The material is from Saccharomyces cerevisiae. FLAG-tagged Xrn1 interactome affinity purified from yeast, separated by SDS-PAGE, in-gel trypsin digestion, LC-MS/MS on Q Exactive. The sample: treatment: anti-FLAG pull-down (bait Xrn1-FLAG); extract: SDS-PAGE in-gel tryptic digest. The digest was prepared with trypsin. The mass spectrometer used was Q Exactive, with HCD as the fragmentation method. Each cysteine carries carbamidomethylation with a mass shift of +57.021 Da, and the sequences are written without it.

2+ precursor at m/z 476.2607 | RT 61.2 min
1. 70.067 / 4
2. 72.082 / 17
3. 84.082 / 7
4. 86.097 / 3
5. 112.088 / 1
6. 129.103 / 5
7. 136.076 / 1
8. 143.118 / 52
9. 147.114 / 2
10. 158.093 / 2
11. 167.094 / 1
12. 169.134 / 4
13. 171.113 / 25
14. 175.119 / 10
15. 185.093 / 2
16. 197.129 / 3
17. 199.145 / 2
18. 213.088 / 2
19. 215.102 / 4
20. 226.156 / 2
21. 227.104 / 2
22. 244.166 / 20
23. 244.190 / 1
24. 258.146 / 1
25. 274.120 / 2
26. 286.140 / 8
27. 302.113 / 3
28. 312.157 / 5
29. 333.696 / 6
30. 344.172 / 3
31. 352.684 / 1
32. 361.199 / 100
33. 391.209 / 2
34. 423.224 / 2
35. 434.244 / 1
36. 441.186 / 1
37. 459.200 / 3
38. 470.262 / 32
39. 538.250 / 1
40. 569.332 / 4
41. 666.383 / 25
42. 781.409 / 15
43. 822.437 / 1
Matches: {"AVDPVPEPK": 0.99}
Calculated monoisotopic mass: 950.5073 Da
Mass error: -0.5 ppm
Explained intensity: 64%
From protein: Meiotic sister-chromatid recombination protein 3 (MSC3, Q05812)
Protein positions: 441-449
Species: Saccharomyces cerevisiae
Measured neutral mass: 950.507 Da
Explained peaks:
* 147.114 = y1 +K
* 244.166 = y2 +P
* 470.262 = y4 +PE
* 569.332 = y5 +V
* 666.383 = y6 +P
* 333.696 = y6^2+
* 781.409 = y7 +D
* 391.209 = y7^2+
* 171.113 = b2 +AV
* 286.140 = b3 +D
* 129.103 = y1-18
* 226.156 = y2-18
* 143.118 = a2
* 258.146 = a3
* 169.134 = internal PV-28
* 185.093 = internal DP-28
* 197.129 = internal PV
* 213.088 = internal DP
* 215.102 = internal VD
* 227.104 = internal PE
* 312.157 = internal VDP
* 423.224 = internal PVPE
* 70.067 = immonium P
* 72.082 = immonium V
* 84.082 = immonium K-17